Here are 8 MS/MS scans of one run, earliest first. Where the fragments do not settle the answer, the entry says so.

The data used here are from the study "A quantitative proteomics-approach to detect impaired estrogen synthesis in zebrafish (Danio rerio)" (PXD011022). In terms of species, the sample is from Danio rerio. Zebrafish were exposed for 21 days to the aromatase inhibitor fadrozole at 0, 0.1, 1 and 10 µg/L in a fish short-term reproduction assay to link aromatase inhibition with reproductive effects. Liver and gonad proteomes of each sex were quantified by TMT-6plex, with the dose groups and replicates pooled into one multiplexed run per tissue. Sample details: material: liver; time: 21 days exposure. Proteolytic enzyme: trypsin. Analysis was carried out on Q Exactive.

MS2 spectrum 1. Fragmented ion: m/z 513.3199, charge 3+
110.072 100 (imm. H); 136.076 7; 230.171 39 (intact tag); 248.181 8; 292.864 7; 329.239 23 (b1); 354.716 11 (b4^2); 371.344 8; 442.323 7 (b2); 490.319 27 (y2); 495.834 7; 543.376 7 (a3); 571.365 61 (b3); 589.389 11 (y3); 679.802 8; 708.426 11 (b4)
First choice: [TMT6plex]-VIEHIQVNK[TMT6plex] (prob. 99%)

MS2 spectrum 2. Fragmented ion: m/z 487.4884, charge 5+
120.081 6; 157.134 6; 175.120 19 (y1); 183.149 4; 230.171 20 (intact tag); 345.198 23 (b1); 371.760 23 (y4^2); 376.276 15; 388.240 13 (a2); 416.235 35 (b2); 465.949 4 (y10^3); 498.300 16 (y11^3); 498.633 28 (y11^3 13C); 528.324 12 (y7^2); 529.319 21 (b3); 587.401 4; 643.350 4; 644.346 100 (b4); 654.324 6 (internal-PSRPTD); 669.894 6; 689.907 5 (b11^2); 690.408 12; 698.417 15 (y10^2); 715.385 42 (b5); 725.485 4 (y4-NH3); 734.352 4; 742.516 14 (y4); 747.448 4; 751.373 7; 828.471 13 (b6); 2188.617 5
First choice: [TMT6plex]-DALDAILPPSRPTDK[TMT6plex]PLR (prob. 99%)

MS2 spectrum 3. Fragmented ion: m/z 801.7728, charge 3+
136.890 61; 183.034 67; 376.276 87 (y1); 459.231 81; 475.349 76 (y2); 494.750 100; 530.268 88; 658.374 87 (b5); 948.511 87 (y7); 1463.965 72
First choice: [TMT6plex]-NASGVSDGAAAVIIASEDAVK[TMT6plex] (prob. 60%); other (prob. 40%)

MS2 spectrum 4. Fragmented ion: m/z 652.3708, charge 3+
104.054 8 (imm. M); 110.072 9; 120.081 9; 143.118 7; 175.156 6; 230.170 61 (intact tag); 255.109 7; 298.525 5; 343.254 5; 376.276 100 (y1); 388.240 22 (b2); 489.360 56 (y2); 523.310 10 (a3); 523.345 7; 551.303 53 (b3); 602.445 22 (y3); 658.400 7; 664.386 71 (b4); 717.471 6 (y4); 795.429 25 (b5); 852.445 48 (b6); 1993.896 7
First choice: [TMT6plex]-SAYLMGLNSADLIK[TMT6plex] isolated at M+1 (prob. 50%); [TMT6plex]-SAYLMGLNSADLLK[TMT6plex] isolated at M+1 (prob. 50%)
Leucine and isoleucine cannot be told apart here.

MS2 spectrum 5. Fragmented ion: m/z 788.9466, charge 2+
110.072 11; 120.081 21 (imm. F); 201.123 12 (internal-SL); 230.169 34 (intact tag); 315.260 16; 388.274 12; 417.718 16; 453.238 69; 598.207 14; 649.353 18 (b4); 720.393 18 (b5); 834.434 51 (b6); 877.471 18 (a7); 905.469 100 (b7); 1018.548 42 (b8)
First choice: [TMT6plex]-SQFGANAILGVSLA (prob. 90%)

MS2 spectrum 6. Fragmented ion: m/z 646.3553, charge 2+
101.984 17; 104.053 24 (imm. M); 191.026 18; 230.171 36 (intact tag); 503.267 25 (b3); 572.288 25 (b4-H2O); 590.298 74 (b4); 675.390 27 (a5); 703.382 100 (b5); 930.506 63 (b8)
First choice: [TMT6plex]-SDASILGGMIV (prob. 85%); other (prob. 15%)

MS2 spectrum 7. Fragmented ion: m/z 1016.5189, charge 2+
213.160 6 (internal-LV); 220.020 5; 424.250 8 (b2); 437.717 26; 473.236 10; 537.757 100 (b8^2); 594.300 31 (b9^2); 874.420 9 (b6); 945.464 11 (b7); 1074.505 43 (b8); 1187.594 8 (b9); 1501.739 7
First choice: [TMT6plex]-GHYTEGAELVEQVVDR isolated at M+1 (prob. 80%); other (prob. 20%)

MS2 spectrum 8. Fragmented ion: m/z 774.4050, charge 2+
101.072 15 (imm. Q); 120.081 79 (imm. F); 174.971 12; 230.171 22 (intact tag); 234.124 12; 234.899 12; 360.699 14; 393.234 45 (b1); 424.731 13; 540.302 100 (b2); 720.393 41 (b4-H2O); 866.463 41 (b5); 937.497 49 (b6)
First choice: [TMT6plex]-YFPTQALNFAF (prob. 85%); other (prob. 15%)